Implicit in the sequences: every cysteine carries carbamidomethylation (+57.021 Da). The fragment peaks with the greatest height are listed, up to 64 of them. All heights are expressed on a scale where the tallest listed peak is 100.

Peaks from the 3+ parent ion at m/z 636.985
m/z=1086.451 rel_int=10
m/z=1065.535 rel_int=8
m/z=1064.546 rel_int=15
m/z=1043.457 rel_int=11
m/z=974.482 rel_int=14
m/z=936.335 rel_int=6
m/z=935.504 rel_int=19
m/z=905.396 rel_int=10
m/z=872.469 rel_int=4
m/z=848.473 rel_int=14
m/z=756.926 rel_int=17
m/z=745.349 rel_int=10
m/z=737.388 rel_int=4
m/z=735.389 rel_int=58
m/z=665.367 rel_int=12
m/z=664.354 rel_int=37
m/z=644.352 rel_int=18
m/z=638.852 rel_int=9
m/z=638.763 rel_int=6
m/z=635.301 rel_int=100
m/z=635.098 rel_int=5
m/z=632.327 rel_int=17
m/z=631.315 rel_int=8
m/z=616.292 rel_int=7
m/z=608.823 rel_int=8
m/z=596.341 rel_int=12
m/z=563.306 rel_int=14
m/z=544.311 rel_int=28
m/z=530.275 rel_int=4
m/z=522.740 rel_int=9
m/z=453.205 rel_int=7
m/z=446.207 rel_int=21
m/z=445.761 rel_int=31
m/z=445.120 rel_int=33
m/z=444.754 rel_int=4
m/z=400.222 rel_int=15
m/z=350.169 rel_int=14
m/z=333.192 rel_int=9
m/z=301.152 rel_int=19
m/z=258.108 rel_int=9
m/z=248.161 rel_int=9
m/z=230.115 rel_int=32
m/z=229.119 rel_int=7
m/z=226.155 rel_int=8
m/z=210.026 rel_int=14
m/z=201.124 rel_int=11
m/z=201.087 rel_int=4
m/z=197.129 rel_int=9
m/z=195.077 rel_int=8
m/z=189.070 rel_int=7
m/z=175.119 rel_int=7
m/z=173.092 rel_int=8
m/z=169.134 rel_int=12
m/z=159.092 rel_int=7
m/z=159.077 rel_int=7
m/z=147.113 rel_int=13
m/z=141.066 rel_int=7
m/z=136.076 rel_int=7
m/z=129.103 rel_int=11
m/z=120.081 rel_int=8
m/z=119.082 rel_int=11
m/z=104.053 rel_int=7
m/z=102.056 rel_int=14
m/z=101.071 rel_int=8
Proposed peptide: TQAVSETQESLATSEVTK - secure, 99%
Calculated monoisotopic mass: 1907.9324 Da; Matched intensity: 34%; Backbone bonds with an ion: 12 of 17; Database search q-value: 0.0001; Precursor neutral mass: 1907.933 Da; Stretches of unproven order: T1-Q2, S5-E6, T7-Q8, S14-V16
Explained peaks: 101.071 is imm. Q | 102.056 is imm. E | 129.103 is y1-H2O | 147.113 is y1 | 230.115 is b2 | 248.161 is y2 | 301.152 is b3 | 400.222 is b4 | 563.306 is y5 | 616.292 is b6 | 631.315 is precursor-NH3^3 | 664.354 is y6 | 735.389 is y7 | 848.473 is y8 | 935.504 is y9 | 1043.457 is b10-H2O | 1064.546 is y10

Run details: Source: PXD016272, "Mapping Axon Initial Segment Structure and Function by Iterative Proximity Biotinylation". The sample is from Rattus norvegicus. The sample: strain: Sprague-Dawley; material: primary hippocampal neurons; extract: streptavidin pull-down of biotinylated proteins. Peptides were generated by digestion with trypsin. Note that fragmentation was by HCD.